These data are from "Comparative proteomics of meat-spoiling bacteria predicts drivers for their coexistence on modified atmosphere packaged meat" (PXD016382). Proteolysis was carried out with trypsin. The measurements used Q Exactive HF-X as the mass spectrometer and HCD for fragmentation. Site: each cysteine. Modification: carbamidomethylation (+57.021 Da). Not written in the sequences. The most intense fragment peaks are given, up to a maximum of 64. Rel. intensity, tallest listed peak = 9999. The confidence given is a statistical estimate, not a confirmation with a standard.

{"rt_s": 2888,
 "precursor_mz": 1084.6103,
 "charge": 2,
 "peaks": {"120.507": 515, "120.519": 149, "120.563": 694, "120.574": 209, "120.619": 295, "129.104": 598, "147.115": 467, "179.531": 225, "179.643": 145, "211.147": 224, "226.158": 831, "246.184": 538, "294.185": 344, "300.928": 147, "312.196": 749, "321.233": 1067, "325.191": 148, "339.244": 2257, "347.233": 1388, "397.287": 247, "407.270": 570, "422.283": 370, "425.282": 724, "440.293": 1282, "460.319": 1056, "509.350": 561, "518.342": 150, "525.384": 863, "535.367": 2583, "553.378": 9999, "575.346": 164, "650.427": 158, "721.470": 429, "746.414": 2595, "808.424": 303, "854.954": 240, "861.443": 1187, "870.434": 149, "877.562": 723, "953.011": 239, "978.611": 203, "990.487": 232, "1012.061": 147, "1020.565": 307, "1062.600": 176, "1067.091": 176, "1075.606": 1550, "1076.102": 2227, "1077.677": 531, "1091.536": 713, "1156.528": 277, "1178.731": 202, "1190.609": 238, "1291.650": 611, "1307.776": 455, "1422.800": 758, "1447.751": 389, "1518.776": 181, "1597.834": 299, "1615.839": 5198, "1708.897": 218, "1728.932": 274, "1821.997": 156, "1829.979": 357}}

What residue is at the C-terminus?
Lysine, K.

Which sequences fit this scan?
KPITIPAGVTVTEN(+0.98)GNDITVK
ID confidence: secure, 99%

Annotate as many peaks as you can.
147.115: y1, 246.184: y2, 347.233: y3, 460.319: y4, 575.346: y5, 746.414: y7, 861.443: y8, 990.487: y9, 1091.536: y10, 1190.609: y11, 1291.650: y12, 1447.751: y14, 1518.776: y15, 1615.839: y16, 808.424: y16++, 1728.932: y17, 1829.979: y18, 1020.565: y20++, 226.158: b2, 339.244: b3, 440.293: b4, 553.378: b5, 650.427: b6, 721.470: b7, 877.562: b9, 978.611: b10, 1077.677: b11, 1178.731: b12, 1307.776: b13, 1422.800: b14, 1708.897: b17, 854.954: b17++, 1821.997: b18, 129.104: y1-H2O, 1597.834: y16-H2O, 321.233: b3-H2O, 422.283: b4-H2O, 535.367: b5-H2O, 953.011: b19-H2O++, 525.384: a5, 1075.606: prec-H2O++, 1076.102: prec-NH3++, 211.147: PI internal, 294.185: PIT-H2O internal, 312.196: PIT internal, 325.191: PAGV internal, 425.282: PITI internal

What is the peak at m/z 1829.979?
m/z 1829.979 is labelled y18, which refers to the last 18 residues (TIPAGVTVTENGNDITVK), charge 1+.